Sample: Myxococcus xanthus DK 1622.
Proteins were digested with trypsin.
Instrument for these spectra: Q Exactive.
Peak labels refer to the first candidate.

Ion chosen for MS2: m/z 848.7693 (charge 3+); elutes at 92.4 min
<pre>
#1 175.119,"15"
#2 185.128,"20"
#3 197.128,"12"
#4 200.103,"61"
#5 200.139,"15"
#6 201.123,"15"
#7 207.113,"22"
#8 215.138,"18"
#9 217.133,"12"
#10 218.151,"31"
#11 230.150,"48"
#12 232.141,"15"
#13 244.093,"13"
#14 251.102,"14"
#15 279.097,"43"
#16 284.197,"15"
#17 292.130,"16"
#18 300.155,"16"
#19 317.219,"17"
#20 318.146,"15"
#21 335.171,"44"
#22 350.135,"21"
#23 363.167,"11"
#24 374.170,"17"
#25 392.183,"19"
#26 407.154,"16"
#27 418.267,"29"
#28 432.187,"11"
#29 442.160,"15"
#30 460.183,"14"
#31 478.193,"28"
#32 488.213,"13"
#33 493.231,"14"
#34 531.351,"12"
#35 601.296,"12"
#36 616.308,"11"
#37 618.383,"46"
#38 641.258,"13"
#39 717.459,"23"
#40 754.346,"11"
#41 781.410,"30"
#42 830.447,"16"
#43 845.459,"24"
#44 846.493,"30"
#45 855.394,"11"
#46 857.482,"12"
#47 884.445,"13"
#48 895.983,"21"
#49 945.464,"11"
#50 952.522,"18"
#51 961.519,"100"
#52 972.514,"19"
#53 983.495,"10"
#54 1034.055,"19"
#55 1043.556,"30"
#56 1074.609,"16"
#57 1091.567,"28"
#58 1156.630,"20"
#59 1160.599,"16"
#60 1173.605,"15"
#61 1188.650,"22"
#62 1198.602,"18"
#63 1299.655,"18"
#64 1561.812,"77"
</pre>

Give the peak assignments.
m/z 961.519: y9
m/z 1561.812: y14
m/z 200.103: b3
m/z 230.150: int(TK)
m/z 618.383: y6
m/z 335.171: a4
m/z 279.097: int(YD)
m/z 218.151: y2
m/z 846.493: y8
m/z 781.410: y14++
m/z 418.267: y4
m/z 478.193: b5
m/z 1091.567: y19++
m/z 845.459: y15++
m/z 1188.650: y11
m/z 350.135: int(AYD)
m/z 895.983: y16++
m/z 1034.055: y18++
m/z 392.183: int(DYL)
m/z 952.522: y17++
m/z 215.138: int(LT)
m/z 317.219: y3
m/z 374.170: int(PFE)
m/z 407.154: int(GAYD)
m/z 1074.609: y10
m/z 292.130: int(GAY)
m/z 201.123: y2-NH3
m/z 442.160: int(YDY)
m/z 200.139: y2-H2O
m/z 493.231: int(DYLT)
m/z 460.183: b5-H2O
m/z 251.102: int(YD-CO)
m/z 641.258: b6
m/z 488.213: int(PFEN)
m/z 244.093: int(EN)
m/z 531.351: y5
m/z 601.296: int(PFENI)
m/z 197.128: int(LT-H2O)
m/z 754.346: b7
m/z 363.167: b4
m/z 855.394: b8

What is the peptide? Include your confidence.
AGAYDYLTKPFENIDEVSLTVAK
ID confidence: 0.99

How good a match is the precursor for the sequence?
The m/z should be 848.7671 in theory, so the error is +2.6 ppm.